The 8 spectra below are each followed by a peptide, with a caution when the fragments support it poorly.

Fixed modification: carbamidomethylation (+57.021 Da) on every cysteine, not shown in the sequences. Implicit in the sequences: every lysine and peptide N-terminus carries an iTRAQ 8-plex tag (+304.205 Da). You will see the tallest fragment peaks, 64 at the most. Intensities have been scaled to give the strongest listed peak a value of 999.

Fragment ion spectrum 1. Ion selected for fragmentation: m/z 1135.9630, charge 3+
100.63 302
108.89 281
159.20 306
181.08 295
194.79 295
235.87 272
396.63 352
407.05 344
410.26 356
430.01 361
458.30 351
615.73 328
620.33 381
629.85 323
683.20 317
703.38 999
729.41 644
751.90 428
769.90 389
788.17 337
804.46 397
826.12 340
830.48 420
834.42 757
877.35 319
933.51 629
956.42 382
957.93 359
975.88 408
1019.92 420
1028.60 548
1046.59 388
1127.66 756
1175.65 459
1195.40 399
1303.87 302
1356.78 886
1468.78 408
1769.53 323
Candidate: DVTIAELETFDEVLAVGTAVVVTPVGSITR
Confidence: 0.90
Identified fragments: y14 (1356.78); y11 (1127.66); y7 (729.41); b6 (933.51); y10 (1028.60); b8 (1175.65); y8 (830.48); b5 (804.46); b7 (1046.59)

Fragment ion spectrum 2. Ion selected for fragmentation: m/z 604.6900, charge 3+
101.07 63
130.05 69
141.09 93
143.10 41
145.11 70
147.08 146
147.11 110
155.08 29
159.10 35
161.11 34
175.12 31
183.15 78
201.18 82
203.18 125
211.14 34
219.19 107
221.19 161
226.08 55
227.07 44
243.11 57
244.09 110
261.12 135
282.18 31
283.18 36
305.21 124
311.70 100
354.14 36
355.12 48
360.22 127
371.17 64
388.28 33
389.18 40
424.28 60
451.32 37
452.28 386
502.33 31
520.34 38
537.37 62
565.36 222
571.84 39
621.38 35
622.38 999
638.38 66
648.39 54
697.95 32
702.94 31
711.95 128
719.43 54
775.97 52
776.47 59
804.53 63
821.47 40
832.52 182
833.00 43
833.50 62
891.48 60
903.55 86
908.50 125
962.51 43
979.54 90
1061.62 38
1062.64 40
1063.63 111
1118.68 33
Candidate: FLGPLASKQNQ via the M+1 peak
Confidence: 0.99
Identified fragments: b3 (622.38); b1 (452.28); b2 (565.36); b5 (832.52); y1 (147.08); y2 (261.12); b8^2 (711.95); y5 (908.50); cleaved tag (305.21); y2-NH3 (244.09); y6 (979.54); b6 (903.55); int. PL-CO (183.15); y1-NH3 (130.05); y3-H2O (371.17); immonium Q (101.07); a5 (804.53); a2 (537.37); b10^2 M+1 (833.50); a1 (424.28); y5-NH3 (891.48); b9^2 M+1 (776.47); y2-H2O (243.11); b4 (719.43); int. SKQ (648.39); b9^2 (775.97); y6-NH3 (962.51); b10^2 (833.00); y4 (821.47); y3 (389.18); int. SK (520.34); int. PL (211.14); int. SK-H2O (502.33); b8-H2O^2 (702.94); int. PLA (282.18); int. GP (155.08)

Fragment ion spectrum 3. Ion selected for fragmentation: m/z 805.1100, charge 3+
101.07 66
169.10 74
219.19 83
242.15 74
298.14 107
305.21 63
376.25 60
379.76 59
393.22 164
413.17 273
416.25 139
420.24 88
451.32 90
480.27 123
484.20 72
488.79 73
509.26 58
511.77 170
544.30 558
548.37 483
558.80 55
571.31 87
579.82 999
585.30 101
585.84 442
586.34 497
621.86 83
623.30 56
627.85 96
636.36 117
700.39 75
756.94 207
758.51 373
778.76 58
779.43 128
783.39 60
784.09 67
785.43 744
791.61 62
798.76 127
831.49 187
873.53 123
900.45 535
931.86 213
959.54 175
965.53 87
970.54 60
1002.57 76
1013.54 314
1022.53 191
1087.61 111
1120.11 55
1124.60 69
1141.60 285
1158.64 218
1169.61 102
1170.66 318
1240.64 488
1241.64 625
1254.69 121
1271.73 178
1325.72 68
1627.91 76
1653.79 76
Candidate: NFVNWGFAPAEDPLPK via the M+3 peak
Confidence: 0.99
Identified fragments: b8 M+1 (1241.64); y8^2 M+1 (586.34); b8 (1240.64); y2 (548.37); y8^2 (585.84); y4 (758.51); y8 (1170.66); a7 (1141.60); int. PAED (413.17); b6 (1022.53); b4 (779.43); y5 (873.53); int. PAE (298.14); b7 (1169.61); y1 (451.32); b5 (965.53); y6 (1002.57); cleaved tag (305.21); y4^2 (379.76); int. PAEDPL (623.30)

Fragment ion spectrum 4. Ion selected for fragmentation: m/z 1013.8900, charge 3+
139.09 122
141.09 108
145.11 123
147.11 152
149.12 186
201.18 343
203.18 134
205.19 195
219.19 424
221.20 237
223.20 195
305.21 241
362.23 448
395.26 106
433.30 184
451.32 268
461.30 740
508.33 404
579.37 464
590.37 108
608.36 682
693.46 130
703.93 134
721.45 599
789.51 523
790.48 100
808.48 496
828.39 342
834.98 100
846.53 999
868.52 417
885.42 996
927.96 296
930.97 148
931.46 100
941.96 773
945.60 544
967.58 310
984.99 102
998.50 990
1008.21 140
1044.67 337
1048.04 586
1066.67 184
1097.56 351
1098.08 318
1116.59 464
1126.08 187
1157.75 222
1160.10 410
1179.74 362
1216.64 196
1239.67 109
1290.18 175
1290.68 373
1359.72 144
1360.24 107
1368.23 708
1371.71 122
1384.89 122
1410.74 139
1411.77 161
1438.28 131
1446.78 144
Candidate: GVFISPYSSEFDNILVVGPIAGK with a sodium ion in place of a proton (+21.982 Da) (unlocalised)
Confidence: 0.90
Identified fragments: y6 (846.53); b2 (461.30); b3 (608.36); b4 (721.45); y7 (945.60); y5 (789.51); b5 (808.48); y18^2 (1116.59); y3 (579.37); b1 (362.23); y19^2 (1160.10); y2 (508.33); y21^2 M+1 (1290.68); y8 (1044.67); y1 (451.32); y9 (1157.75); y20^2 (1216.64); a2 (433.30); y21^2 (1290.18); precursor-NH3^3 (1008.21); b10 (1371.71); y11 (1384.89); y5^2 (395.26); y13^2 (834.98); b5-H2O (790.48)

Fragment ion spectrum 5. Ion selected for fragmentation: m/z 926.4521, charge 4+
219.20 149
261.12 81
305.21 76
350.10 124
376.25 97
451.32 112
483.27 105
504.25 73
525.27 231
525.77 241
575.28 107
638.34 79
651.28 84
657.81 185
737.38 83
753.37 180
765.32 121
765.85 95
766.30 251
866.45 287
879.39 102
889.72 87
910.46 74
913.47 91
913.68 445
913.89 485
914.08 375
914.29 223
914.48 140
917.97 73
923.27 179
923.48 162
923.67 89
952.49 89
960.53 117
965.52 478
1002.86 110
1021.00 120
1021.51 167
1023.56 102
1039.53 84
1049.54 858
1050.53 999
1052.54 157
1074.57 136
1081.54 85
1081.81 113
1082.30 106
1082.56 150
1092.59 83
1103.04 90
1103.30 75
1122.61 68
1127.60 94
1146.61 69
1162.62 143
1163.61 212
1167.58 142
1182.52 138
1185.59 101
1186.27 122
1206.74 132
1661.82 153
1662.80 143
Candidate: DAFDLVSDM(ox)FSIPYFN(deam)QDILPSQSNTFLR via the M+1 peak
Confidence: 0.65
Alternatives: DAFDLVSDM(ox)FSIPYFNQ(deam)DILPSQSNTFLR via the M+1 peak, probability 0.15; DAFDLVSDM(ox)FSIPYFNQDILPSQSNTFLR via the M+2 peak, probability 0.05
Identified fragments (top candidate): y9 (1049.54); b6 (965.52); b5 (866.45); int. PYFN(deam)QD (766.30); y9^2 M+1 (525.77); y9^2 (525.27); b4 (753.37); y17^2 M+1 (1021.51); b7 (1052.54); b12 (1661.82); y10 (1162.62); b8 (1167.58); int. SDM(ox) (350.10); y17^2 (1021.00); y20-H2O^2 (1185.59); y8 (952.49); int. PYFN(deam)Q (651.28); y6 (737.38); b3 (638.34); cleaved tag (305.21)

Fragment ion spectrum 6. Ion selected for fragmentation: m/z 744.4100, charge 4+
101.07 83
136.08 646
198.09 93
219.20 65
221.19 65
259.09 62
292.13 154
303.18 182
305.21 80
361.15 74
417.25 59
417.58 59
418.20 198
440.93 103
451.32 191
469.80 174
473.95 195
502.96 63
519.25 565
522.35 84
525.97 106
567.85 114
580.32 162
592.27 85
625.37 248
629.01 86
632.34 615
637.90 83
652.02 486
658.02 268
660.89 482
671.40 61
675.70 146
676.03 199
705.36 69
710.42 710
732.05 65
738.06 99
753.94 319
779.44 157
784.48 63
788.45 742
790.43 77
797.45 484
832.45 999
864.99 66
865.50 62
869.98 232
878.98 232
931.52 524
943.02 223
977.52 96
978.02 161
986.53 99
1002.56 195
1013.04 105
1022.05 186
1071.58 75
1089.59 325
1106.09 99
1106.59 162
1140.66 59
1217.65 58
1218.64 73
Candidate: KSNPVDAVSSYQSAVSLLTDAGR via the M+1 peak
Confidence: 0.99
Identified fragments: y8 (832.45); b10-H2O^2 (788.45); b8^2 (710.42); immonium Y (136.08); y6 (632.34); y5 (519.25); y9 (931.52); b10^2 (797.45); b7^2 (660.89); y11 (1089.59); b9^2 (753.94); b6^2 (625.37); b11^2 (878.98); b11-H2O^2 (869.98); b12^2 (943.02); y4 (418.20); y10 (1002.56); b14^2 (1022.05); y3 (303.18); b3^2 (469.80); b16-NH3^2 (1106.59); b13-NH3^2 (978.02); int. YQ (292.13); b5^2 (567.85); b14-H2O^2 (1013.04); b13^2 (986.53); b16-H2O^2 (1106.09); b13-H2O^2 (977.52); immonium Q (101.07); b15^2 (1071.58); y12 M+1 (1218.64); y12 (1217.65)

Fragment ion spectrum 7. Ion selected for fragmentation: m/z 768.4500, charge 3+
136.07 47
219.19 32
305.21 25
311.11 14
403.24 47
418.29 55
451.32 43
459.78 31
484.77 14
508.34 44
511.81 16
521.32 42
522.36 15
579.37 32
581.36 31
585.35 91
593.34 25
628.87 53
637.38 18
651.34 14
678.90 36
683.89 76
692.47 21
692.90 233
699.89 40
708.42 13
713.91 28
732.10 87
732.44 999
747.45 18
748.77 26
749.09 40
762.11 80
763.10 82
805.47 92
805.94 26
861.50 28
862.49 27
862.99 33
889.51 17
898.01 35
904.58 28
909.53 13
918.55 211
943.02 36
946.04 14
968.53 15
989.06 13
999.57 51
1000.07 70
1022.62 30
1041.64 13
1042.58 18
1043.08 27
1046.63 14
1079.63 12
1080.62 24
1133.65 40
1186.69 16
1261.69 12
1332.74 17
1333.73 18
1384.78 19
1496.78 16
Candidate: LYPLIHQSQPELAGK via the M+1 peak
Confidence: 0.99
Identified fragments: b9^2 (692.90); y6 (918.55); b7^2 (585.35); precursor-H2O^3 (762.11); b9-H2O^2 (683.89); b1 (418.29); b8^2 (628.87); immonium Y (136.07); y2 (508.34); y1 (451.32); b6^2 (521.32); y10^2 (699.89); y8 (1133.65); y14^2 (943.02); b13^2 (898.01); b12^2 M+1 (862.99); y3 (579.37); b2 (581.36); y6^2 (459.78); b5 (904.58); y13^2 (861.50); b12^2 (862.49); b11^2 (805.94); y4 (692.47); b9 (1384.78); b13-NH3^2 (889.51); y7 (1046.63); b6 (1041.64); y9 (1261.69)

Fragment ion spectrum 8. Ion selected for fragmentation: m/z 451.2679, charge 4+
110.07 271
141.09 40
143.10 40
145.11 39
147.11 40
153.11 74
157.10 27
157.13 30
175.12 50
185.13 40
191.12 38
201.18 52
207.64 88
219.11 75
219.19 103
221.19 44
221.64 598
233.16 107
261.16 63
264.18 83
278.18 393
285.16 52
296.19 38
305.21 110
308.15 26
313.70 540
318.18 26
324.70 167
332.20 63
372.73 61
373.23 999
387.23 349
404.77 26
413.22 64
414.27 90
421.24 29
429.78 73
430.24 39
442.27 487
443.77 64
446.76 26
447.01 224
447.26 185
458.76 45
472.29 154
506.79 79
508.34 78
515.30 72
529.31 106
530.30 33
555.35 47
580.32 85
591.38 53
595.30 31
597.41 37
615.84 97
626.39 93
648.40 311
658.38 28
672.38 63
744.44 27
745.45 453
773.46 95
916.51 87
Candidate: HLAFIGNPGT(-h2o)GK
Confidence: 0.90
Identified fragments: y5^2 (373.23); b1^2 (221.64); b3^2 (313.70); b1 (442.27); y5 (745.45); b2^2 (278.18); b4^2 (387.23); y4 (648.40); immonium H (110.07); precursor-NH3^4 (447.01); precursor-NH3^4 M+1 (447.26); y4^2 (324.70); b6^2 (472.29); cleaved tag (305.21); int. FI-CO (233.16); b7^2 (529.31); y10-NH3^2 (615.84); b4 (773.46); b3 (626.39); a1 (414.27); y7 (916.51); y9-NH3^2 (580.32); y8-NH3^2 (506.79); y2 (508.34); int. AF (219.11); y8^2 (515.30); b5^2 (443.77); y11-NH3^2 (672.38); int. FI (261.16); int. LAF (332.20); y3 (591.38); int. IGN (285.16); b2 (555.35); y7^2 (458.76); int. LA (185.13); y6^2 (430.24); y3^2 (296.19); int. AF-CO (191.12); int. LA-CO (157.13); y6-H2O^2 (421.24); precursor-H2O^4 (446.76); int. FIG (318.18)

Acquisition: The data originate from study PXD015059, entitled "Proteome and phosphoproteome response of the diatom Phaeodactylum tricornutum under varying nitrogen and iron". The sample comes from Phaeodactylum tricornutum. The diatom Phaeodactylum tricornutum was grown under varying iron levels over a diel cycle, or under short-term nitrogen changes with different nitrogen sources. The proteome and phosphoproteome were profiled with iTRAQ labelling to find phosphorylation changes tied to nutrient status. Protease: trypsin. Instrument = LTQ Orbitrap Velos.